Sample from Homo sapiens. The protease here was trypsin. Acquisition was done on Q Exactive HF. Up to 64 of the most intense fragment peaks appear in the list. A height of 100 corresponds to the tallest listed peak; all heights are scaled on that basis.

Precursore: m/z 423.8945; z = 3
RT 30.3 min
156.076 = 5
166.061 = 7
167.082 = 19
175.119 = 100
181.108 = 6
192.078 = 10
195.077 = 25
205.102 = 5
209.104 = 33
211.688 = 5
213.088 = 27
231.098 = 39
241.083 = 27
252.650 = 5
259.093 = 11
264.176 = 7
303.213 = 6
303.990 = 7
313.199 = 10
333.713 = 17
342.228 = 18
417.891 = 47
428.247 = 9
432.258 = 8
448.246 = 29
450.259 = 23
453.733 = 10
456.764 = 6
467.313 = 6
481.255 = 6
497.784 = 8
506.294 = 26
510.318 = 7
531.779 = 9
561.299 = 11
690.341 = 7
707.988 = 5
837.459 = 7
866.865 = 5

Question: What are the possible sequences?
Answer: EEVNDRPVRR [0.99]

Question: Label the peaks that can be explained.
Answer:
175.119 y1
231.098 a2
241.083 b2-18
259.093 b2
264.176 y4^2
333.713 y5-17^2
342.228 y5^2
417.891 prec-18^3
448.246 y7-17^2
456.764 y7^2
497.784 y8-17^2
506.294 y8^2
510.318 y4-17

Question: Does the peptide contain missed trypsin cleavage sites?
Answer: Missed cleavages: 1; C-terminal to R9.